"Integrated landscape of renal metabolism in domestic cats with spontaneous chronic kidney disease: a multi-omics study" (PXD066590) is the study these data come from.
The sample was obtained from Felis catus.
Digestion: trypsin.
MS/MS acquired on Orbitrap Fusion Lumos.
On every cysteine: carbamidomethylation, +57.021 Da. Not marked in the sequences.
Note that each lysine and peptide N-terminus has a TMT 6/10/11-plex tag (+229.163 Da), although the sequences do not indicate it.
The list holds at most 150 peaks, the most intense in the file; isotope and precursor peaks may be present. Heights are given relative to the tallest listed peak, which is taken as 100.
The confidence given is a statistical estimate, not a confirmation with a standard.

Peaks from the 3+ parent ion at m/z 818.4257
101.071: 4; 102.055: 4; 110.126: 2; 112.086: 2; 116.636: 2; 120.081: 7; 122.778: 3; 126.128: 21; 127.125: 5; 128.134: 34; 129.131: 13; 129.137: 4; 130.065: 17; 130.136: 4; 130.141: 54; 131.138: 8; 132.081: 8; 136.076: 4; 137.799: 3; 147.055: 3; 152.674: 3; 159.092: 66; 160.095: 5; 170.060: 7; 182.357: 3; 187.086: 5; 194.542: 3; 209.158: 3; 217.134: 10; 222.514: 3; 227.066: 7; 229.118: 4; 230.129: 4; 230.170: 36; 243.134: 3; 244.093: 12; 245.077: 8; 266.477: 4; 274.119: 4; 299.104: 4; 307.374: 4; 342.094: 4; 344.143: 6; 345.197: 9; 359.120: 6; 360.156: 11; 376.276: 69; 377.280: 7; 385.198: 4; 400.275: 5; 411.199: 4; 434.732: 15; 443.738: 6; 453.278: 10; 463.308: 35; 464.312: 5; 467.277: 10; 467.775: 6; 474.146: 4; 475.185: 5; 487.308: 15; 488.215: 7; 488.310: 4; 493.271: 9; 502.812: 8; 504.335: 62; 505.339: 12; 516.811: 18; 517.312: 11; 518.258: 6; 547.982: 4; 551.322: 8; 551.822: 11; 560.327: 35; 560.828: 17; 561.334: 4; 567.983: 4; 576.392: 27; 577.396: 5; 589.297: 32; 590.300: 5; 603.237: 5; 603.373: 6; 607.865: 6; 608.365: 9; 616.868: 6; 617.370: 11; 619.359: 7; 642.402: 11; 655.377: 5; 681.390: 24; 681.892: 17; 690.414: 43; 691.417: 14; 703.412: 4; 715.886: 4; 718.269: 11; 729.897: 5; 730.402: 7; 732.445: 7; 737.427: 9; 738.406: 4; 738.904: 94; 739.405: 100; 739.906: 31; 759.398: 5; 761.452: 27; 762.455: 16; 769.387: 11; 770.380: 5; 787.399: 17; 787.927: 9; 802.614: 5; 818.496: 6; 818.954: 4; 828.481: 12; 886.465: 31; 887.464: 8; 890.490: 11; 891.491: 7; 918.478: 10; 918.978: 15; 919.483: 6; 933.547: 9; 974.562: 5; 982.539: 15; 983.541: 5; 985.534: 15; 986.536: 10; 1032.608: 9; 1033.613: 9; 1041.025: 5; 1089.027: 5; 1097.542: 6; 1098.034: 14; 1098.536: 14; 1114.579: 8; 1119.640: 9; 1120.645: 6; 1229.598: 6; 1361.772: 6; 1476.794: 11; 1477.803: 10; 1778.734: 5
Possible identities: {"ACGAPTVVEDEIDQYLSK": "99%"}
Formula: C101[13C]8H175N23[15N]2O36S | Calculated mass: 2452.2561 Da | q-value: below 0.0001 | Organism: Felis catus | Observed mass: 2452.255 Da | Order not shown by the fragments: A1-G3, P5-T6, E11-I12, D13-Y15
Marked peaks: y1 +K 376.28, y2 +S 463.31, y3 +L 576.39, y6 +DQY 982.54, b3 +ACG 518.26, b4 +A 589.30, b6 +PT 787.40, b7 +V 886.47, b8 +V 985.53, b9 +E 1114.58, b10 +D 1229.60, b6-H2O 769.39, a6 759.40, VED internal 344.14, imm Q 101.07, imm E 102.06, imm Y 136.08, tag ion 230.17, reporter ion 126.13, reporter ion 127.13, reporter ion 128.13, reporter ion 129.13, reporter ion 129.14, reporter ion 130.14, reporter ion 130.14, reporter ion 131.14, y1 M+1 377.28, y2 M+1 464.31, y3 M+1 577.40, b4 M+1 590.30, b7 M+1 887.46, y6 M+1 983.54, b8 M+1 986.54